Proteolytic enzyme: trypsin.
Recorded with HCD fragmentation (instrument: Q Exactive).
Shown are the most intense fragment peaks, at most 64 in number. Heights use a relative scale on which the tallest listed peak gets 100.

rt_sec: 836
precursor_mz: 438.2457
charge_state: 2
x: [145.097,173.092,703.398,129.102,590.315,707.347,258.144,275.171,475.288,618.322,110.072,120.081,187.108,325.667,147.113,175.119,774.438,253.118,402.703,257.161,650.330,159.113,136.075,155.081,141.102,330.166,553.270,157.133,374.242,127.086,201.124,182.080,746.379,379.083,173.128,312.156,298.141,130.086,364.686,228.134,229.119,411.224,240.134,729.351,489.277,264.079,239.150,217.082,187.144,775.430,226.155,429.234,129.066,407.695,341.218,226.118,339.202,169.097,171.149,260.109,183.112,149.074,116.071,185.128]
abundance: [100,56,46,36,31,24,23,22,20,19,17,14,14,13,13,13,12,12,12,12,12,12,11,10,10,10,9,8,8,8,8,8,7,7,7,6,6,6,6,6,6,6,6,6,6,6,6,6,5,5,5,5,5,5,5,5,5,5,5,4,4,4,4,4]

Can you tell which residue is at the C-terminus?
That is lysine (K).

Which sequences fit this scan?
1. TALDTVQK (99%)

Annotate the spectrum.
a(2) = 145.10 | b(2) = 173.09 | y(6) = 703.40 | y(1)-H2O = 129.10 | y(5) = 590.32 | y(2)-NH3 = 258.14 | y(2) = 275.17 | y(4) = 475.29 | y(1) = 147.11 | y(7) = 774.44 | y(2)-H2O = 257.16 | b(2)-H2O = 155.08 | internal LDT = 330.17 | internal AL-CO = 157.13 | y(3) = 374.24 | internal TV = 201.12 | internal TV-CO = 173.13 | internal LDT-H2O = 312.16 | y(1)-NH3 = 130.09 | internal VQ = 228.13 | internal LD = 229.12 | internal DT = 217.08 | internal LDTV = 429.23 | internal TV-H2O = 183.11 | internal AL = 185.13

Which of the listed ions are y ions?
y1, y2, y3, y4, y5, y6 and y7.